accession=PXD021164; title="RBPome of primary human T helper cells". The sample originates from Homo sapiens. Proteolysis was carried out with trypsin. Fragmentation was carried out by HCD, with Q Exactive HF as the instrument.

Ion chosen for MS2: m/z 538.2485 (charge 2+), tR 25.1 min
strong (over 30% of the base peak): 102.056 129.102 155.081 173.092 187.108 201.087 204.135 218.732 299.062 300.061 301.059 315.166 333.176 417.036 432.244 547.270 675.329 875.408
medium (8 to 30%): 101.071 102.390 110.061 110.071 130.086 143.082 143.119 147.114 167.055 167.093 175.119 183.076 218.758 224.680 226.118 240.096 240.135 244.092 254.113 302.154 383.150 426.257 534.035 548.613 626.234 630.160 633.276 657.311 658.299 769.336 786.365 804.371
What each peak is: y1 147.114, y2 333.176, y3 432.244, y4 547.270, y5 675.329, y6 804.371, y7 875.408, b2 201.087, y1-H2O 129.102, y1-NH3 130.086, y2-H2O 315.166, y5-NH3 658.299, y6-H2O 786.365, b2-H2O 183.076, b3-H2O 254.113, b6-H2O 626.234, a1 102.056, a2 173.092, int AA 143.082, int QD 244.092, immonium Q 101.071
Peptide call: EAAEQDVE(+57.02)K
Assignment confidence: 0.75
Lower-ranked matches: none